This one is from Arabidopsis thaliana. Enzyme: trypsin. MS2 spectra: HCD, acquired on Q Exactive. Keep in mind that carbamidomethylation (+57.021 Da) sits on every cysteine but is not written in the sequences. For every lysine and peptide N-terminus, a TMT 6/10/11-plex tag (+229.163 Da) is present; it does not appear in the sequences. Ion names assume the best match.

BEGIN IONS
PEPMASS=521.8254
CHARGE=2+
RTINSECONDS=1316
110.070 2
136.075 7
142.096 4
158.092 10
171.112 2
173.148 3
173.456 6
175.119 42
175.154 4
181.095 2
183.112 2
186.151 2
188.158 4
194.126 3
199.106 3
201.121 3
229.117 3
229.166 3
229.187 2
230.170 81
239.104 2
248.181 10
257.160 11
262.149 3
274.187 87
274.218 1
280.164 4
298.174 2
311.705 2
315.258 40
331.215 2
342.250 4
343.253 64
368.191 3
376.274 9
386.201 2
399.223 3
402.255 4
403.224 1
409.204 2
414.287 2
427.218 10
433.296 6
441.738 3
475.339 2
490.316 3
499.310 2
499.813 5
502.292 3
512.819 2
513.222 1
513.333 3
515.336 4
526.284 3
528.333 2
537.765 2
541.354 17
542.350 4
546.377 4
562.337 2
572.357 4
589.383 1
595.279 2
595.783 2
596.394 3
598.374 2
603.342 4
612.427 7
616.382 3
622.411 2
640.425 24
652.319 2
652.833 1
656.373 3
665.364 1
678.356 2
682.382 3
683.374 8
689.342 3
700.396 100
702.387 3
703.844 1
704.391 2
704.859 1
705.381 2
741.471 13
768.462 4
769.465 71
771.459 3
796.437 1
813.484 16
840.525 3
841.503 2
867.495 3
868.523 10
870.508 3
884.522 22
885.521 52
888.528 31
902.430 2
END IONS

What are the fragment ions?
| m/z | ion |
|---|---|
| 175.12 | y1 +R |
| 274.19 | y2 +V |
| 502.29 | y4 +VE |
| 603.34 | y5 +T |
| 700.40 | y6 +P |
| 343.25 | b1 +L |
| 541.35 | b3 +PT |
| 640.43 | b4 +V |
| 769.47 | b5 +E |
| 158.09 | y1-NH3 |
| 257.16 | y2-NH3 |
| 386.20 | y3-NH3 |
| 682.38 | y6-H2O |
| 683.37 | y6-NH3 |
| 622.41 | b4-H2O |
| 315.26 | a1 |
| 612.43 | a4 |
| 741.47 | a5 |
| 512.82 | prec-H2O++ |
| 171.11 | int PT-CO |
| 181.10 | int PT-H2O |
| 183.11 | int TV-H2O |
| 199.11 | int PT |
| 201.12 | int TV |
| 229.12 | int VE |
| 280.16 | int PTV-H2O |
| 298.17 | int PTV |
| 427.22 | int PTVE |
| 526.28 | int PTVEV |
| 230.17 | cleaved tag |

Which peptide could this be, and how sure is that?
  LPTVEVR - 0.99

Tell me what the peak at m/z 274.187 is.
m/z 274.187 = y2; the last 2 residues (VR), charge 1+.